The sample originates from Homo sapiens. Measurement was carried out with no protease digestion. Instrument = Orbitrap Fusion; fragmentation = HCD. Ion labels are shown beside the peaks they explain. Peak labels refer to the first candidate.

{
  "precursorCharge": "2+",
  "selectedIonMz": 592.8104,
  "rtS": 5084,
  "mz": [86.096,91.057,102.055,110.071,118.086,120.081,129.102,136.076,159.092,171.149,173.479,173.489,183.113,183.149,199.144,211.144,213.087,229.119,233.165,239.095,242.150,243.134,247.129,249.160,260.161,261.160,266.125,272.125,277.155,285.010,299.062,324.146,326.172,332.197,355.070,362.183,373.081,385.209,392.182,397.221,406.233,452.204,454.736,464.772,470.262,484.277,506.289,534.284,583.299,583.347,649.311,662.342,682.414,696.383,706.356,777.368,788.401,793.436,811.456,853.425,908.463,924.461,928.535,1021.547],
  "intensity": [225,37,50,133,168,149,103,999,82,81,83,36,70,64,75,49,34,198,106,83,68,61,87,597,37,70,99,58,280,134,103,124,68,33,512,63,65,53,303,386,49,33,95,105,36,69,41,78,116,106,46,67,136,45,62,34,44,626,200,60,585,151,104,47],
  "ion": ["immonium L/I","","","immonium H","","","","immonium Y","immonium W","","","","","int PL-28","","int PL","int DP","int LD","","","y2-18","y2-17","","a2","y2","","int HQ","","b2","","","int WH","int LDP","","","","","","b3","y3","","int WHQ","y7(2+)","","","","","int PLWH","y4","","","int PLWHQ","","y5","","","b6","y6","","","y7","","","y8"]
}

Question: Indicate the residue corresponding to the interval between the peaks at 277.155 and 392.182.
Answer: gap=115.027; residue=aspartate (D); residue mass=115.027

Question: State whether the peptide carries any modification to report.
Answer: No modification to report.

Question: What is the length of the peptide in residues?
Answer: Peptide length = 9 residues.

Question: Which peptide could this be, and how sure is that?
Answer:
- YLDPLWHQL | confident

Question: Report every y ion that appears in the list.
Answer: y2, y3, y4, y5, y6, y7 and y8.

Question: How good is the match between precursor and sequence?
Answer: The error is +3.1 ppm relative to the theoretical m/z of 592.8086.

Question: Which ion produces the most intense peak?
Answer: At m/z 136.076: immonium Y, corresponding to the immonium ion of tyrosine.

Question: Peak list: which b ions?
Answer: b2, b3 and b6.